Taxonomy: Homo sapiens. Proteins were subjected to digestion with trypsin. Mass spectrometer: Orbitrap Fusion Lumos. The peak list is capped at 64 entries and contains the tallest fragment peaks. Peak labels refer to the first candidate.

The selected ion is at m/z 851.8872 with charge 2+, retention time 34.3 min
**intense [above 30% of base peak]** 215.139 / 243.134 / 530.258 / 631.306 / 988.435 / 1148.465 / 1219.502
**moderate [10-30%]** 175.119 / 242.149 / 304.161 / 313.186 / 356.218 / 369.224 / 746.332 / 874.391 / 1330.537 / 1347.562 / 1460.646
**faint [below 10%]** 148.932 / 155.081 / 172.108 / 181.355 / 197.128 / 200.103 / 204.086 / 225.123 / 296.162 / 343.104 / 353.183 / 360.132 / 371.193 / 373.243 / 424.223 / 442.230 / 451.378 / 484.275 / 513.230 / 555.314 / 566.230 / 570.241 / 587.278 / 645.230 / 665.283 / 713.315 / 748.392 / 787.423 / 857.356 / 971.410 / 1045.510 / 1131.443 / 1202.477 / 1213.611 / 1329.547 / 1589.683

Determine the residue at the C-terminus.
R, arginine.

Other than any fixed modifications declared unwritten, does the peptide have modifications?
Yes. Modification(s): carbamidomethylation on C6.

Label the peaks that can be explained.
- 172.11: internal-QA-CO
- 175.12: y1
- 200.10: internal-QA
- 215.14: a2
- 225.12: b2-H2O
- 242.15: internal-LQ
- 243.13: b2
- 304.16: y2
- 313.19: internal-LQA
- 353.18: internal-ELQ-H2O
- 356.22: b3
- 360.13: internal-QAC[+57.0215]
- 371.19: internal-ELQ
- 442.23: internal-ELQA
- 484.28: b4
- 513.23: y4-NH3
- 530.26: y4
- 555.31: b5
- 631.31: y5
- 665.28: y11-H2O 2+
- 746.33: y6
- 857.36: y7-NH3
- 874.39: y7
- 971.41: y8-NH3
- 988.44: y8
- 1131.44: y9-NH3
- 1148.47: y9
- 1202.48: y10-NH3
- 1219.50: y10
- 1329.55: y11-H2O
- 1330.54: y11-NH3
- 1347.56: y11
- 1460.65: y12
- 1589.68: y13

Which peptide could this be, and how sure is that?
  IELQAC[+57.0215]NQDTPEER (confidence 99%)

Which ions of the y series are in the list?
y1, y2, y4, y5, y6, y7, y8, y9, y10, y11, y12 and y13.

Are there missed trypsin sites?
None were missed.